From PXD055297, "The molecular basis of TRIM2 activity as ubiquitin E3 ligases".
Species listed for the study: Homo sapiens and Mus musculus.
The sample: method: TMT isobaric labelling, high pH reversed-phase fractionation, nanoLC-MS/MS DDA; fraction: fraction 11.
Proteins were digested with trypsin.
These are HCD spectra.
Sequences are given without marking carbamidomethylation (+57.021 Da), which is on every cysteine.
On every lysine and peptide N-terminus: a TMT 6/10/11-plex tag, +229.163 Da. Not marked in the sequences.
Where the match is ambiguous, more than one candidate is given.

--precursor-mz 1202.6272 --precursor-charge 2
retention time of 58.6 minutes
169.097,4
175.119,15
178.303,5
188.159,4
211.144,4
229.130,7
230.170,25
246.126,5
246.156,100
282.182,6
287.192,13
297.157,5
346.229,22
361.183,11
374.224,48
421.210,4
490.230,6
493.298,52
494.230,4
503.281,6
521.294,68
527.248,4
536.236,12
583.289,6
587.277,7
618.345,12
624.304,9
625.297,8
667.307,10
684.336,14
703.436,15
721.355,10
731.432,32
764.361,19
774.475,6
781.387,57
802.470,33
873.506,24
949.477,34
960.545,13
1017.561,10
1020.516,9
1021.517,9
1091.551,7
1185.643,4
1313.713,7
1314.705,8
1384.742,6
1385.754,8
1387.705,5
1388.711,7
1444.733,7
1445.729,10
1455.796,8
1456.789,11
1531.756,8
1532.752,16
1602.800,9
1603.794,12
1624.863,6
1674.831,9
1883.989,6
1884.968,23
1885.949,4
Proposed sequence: GSFPLAASGPAQAAPAPPPEDAR
Certainty: 99%
Formula: C104[13C]4H167N28[15N]O33
Precursor mass error: +0.5 ppm
Species: Mus musculus
Precursor neutral mass: 2403.240 Da
Order not fixed by the main ion series: P10-A11, P15-A16
Fragment annotation:
ion	m/z
y2	246.156
b3	521.294
y7	781.387
a3	493.298
b2	374.224
y9	949.477
b6	802.470
b5	731.432
cleaved tag	230.170
b7	873.506
a2	346.229
y7-NH3	764.361
y1	175.119
a5	703.436
y6	684.336
b1	287.192
b8	960.545
b4	618.345
int(PPPED)	536.236
y17 isotope	1603.794
y3	361.183
b14 isotope	1456.789
y15 isotope	1445.729
y6-NH3	667.307
b9	1017.561
y10 isotope	1021.517
y10	1020.516
y17	1602.800
b14	1455.796
b13 isotope	1385.754
y16	1531.756
y14 isotope	1388.711
y5	587.277
y11	1091.551
b12	1313.713
y15	1444.733
y2-NH3	229.130
a6	774.475
b13	1384.742
y4	490.230
int(PLA)	282.182
b3-H2O	503.281
y20	1883.989
y14	1387.705
int(PAQ)	297.157
int(PA)	169.097
b11	1185.643
int(PL)	211.144
int(PPPE)	421.210